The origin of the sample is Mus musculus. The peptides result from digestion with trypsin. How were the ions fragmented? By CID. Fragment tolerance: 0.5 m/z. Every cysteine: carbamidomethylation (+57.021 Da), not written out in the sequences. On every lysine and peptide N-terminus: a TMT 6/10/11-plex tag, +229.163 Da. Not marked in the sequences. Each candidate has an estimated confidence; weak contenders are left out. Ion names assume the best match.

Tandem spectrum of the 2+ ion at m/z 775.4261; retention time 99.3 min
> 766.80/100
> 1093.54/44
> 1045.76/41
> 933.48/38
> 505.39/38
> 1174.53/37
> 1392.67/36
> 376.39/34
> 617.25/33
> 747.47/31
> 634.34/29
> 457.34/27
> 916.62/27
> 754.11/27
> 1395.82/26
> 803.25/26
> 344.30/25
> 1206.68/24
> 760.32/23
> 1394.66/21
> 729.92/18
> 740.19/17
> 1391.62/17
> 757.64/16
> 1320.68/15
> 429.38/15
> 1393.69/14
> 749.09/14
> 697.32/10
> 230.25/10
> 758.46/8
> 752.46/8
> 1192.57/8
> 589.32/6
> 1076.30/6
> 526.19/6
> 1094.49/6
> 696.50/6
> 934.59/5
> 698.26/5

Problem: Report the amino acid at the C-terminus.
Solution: Lysine [K].

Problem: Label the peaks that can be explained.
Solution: 376.39 [y(1)], 505.39 [y(2)], 634.34 [y(3)], 747.47 [y(4)], 933.48 [y(5)], 1093.54 [y(6)], 1206.68 [y(7)], 344.30 [b(1)], 457.34 [b(2)], 617.25 [b(3)], 803.25 [b(4)], 916.62 [b(5)], 1045.76 [b(6)], 1174.53 [b(7)], 429.38 [a(2)], 589.32 [a(3)], 766.80 [prec-H2O 2+], 934.59 [y(5) isotope], 1094.49 [y(6) isotope]

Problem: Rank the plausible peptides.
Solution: NLCWLEEK
Chance of being right: 99%

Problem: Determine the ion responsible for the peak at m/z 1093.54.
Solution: The peak at m/z 1093.54 is assigned to y(6), which represents the last 6 residues (CWLEEK), charge 1+.

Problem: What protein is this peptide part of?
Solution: CRK SH3-binding GNRP (Rapgef1, Q3UHC1), residues 105 to 112.

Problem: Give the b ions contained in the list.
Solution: b1, b2, b3, b4, b5, b6 and b7.